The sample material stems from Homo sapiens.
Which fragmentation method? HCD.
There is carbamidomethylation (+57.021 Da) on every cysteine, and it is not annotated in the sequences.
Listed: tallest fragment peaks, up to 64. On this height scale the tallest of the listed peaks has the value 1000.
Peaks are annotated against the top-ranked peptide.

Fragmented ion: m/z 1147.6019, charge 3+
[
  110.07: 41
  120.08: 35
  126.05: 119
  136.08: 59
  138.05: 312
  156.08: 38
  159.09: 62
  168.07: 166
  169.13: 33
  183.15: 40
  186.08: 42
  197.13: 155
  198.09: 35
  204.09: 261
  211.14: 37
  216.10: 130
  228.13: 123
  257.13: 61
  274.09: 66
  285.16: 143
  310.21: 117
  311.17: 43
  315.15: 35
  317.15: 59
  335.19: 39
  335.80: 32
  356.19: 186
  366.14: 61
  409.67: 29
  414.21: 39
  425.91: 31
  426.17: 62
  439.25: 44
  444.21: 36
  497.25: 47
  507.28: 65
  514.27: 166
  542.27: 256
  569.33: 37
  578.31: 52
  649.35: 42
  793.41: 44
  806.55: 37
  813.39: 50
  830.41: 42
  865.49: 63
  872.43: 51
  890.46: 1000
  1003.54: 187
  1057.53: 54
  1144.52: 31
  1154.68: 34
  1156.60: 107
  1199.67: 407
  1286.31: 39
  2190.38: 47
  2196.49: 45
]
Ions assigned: 335.19 y3+ +TSK | 507.28 y5+ +TA | 578.31 y6+ +A | 649.35 y7+ +A | 793.41 y9+ +GS | 890.46 y10+ +P | 1003.54 y11+ +L | 1199.67 y13+ +PV | 228.13 b2+ +VQ | 285.16 b3+ +G | 356.19 b4+ +A | 542.27 b5+ +W | 865.49 b8+ +PLI | 872.43 y10-H2O+ | 514.27 a5+ | 169.13 int PV-CO | 183.15 int PL-CO | 197.13 int PV | 198.09 int TN-H2O | 211.14 int PL | 216.10 int TN | 257.13 int QGA | 310.21 int PVL | 315.15 int GAW | 317.15 int TNT | 136.08 immonium Y | 159.09 immonium W
Suggested sequence: VQGAWPLIDNNYLNVQVTNTPVLPGSAATATSK selected as M+1
Match probability: 0.90
Modifications: none
Molecular formula: C153H243N41O49
Theoretical neutral mass: 3438.7783 Da
Share of listed intensity explained: 64%
Bond coverage: 13 of 32
Taxon: Homo sapiens
Observed mass: 3439.784 Da (M+1 peak)
Order taken from the database: V1-Q2, P6-I8, D9-T20, P21-V22, G25-S26, T29-A30, T31-K33